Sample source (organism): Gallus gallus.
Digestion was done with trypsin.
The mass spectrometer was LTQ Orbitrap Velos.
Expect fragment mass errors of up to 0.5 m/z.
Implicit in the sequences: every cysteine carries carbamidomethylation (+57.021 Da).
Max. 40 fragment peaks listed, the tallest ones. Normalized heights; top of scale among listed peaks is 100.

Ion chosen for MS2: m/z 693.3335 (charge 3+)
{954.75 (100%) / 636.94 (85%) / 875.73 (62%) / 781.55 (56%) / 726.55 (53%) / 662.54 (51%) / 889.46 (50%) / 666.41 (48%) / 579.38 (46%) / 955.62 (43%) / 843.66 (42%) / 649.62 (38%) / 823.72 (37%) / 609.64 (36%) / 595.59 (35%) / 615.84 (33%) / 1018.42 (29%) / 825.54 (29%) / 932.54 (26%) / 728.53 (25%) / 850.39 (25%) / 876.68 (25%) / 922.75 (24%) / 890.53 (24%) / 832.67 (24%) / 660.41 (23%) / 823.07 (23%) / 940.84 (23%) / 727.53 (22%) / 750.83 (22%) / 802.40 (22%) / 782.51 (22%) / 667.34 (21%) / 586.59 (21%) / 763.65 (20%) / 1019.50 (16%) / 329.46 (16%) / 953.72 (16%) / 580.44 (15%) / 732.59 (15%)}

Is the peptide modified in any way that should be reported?
Yes; oxidation on M17.

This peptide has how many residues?
Residue count: 19.

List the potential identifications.
GLGTSTSKEAKEYFADM[Oxidation]AR
Chance of being right: 0.99
Other candidates: none found

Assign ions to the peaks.
mz,ion
954.75,y17²⁺
636.94,y17³⁺
875.73,y15²⁺
781.55,y13²⁺
726.55,y6
889.46,y7
579.38,y5
843.66,b16²⁺
609.64,y10²⁺
595.59,b12²⁺
1018.42,y8
932.54,b10
890.53,y7 iso1
823.07,y14-H2O²⁺
727.53,y6 iso1
750.83,b14²⁺
1019.50,y8 iso1
580.44,y5 iso1
732.59,b8

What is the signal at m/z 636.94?
The annotation at m/z 636.94 is y17³⁺, which stands for the last 17 residues (GTSTSKEAKEYFADMAR), charge 3+.

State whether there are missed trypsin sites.
Missed sites: 2, after K8 and K11.

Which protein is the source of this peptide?
DNA topoisomerase 2-alpha (TOP2A, O42130), residues 616 to 634.

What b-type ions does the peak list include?
b8, b10, b12, b14 and b16.